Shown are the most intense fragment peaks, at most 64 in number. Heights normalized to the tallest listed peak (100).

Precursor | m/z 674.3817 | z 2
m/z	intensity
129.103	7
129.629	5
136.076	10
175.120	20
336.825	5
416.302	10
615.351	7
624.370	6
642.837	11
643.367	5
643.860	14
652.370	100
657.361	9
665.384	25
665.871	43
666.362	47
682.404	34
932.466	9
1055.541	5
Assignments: 175.120 -> y1 | 416.302 -> y3 | 682.404 -> y5 | 666.362 -> b6 | 932.466 -> b8 | 615.351 -> y10-NH3^2+ | 665.384 -> p-H2O^2+ | 665.871 -> p-NH3^2+
ID: TPPRVDHEKIR - high
Mods: none | Chemical formula: C58H98N20O17 | Theoretical neutral mass: 1346.7419 Da | Error: +5.2 ppm | Matched intensity: 52% | Backbone bonds with an ion: 3 of 10 | From protein: Sulfite reductase (NADPH) (DEACI_0669, A0A8S0X3E4) | Protein positions: 187-197 | Organism: Acididesulfobacillus acetoxydans | Measured neutral mass: 1346.749 Da

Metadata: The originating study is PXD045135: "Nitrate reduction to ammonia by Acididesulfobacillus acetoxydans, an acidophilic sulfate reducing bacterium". Taxonomy: Acididesulfobacillus acetoxydans. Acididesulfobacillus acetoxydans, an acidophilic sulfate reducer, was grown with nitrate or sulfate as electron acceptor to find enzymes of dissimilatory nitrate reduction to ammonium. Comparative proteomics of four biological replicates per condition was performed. Conditions of this sample: strain: DSM 29876; material: cells; medium: anoxic basal medium with glycerol and yeast extract; time: mid-exponential phase; treatment: nitrate as electron acceptor (20 mM nitrate). Proteolysis: trypsin. Fragment spectra were generated by HCD and measured on Orbitrap Exploris 480.